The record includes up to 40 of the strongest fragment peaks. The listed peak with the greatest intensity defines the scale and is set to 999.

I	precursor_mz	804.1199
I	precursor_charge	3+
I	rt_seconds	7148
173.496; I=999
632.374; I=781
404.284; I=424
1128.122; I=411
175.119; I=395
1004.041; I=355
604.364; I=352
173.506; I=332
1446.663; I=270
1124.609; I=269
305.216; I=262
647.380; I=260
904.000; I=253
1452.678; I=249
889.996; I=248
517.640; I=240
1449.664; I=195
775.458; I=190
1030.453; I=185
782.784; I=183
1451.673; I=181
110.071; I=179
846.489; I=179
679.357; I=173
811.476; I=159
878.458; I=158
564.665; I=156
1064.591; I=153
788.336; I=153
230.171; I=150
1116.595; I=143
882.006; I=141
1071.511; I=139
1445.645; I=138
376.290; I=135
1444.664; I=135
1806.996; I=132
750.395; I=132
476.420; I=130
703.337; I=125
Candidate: [+304.2071]-VAQ[+0.9840]PSITDNK[+304.2071]DGTVTVR
Confidence in the match: 80%
Alternative assignments: n/a
Observed mass: 2409.338 Da
Peaks accounted for:
175.119	y_1
305.216	cleaved tag
376.290	a_1
404.284	b_1
604.364	b_3
632.374	y_6
647.380	y_9++
889.996	b_11++
904.000	y_14++
1004.041	y_16++
1806.996	y_14

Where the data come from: The sample originates from Mus musculus. Digestion of the proteins employed trypsin. Mass spectrometer Orbitrap Fusion, fragmentation HCD.